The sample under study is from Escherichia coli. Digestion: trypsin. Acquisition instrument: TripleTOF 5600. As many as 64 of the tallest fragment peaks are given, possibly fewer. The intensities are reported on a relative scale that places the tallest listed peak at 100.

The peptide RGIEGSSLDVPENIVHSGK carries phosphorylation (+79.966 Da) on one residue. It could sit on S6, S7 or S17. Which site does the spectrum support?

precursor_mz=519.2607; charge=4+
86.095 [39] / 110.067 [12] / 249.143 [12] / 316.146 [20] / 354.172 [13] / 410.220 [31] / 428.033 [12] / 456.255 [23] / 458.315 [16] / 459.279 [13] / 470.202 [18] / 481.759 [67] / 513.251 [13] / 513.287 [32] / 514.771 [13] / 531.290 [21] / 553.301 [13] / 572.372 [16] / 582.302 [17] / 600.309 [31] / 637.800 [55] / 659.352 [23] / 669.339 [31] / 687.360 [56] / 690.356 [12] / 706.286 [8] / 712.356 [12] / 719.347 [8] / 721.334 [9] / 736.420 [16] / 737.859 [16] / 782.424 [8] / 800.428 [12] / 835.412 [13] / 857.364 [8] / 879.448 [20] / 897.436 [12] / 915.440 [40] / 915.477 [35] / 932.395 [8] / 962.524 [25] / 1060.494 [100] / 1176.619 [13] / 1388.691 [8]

The residue carrying it is S17: RGIEGSSLDVPENIVHS(ph)GK. The modification must be on S17, not on S7, to fit y11^2 at 637.800, b7 at 687.360 and y9 at 1060.494. y11^2 at 637.800, b7 at 687.360 and y9 at 1060.494 can be matched with the modification on S17, but not with it on S6.

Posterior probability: 0.99
Ion assignments:
| m/z | ion |
|---|---|
| 86.095 | L/I immonium |
| 354.172 | y9^3 |
| 410.220 | y4-98 |
| 456.255 | b4 |
| 481.759 | y9-98^2 |
| 513.287 | b5 |
| 531.290 | y10-98^2 |
| 553.301 | internal PENIV |
| 582.302 | b6-18 |
| 600.309 | b6 |
| 637.800 | y11^2 |
| 659.352 | a7 |
| 669.339 | b7-18 |
| 687.360 | b7 |
| 736.420 | y7-98 |
| 737.859 | y13^2 |
| 782.424 | b8-18 |
| 800.428 | b8 |
| 897.436 | b9-18 |
| 915.440 | b9 |
| 915.477 | b18-98^2 |
| 962.524 | y9-98 |
| 1060.494 | y9 |
| 1176.619 | y11-98 |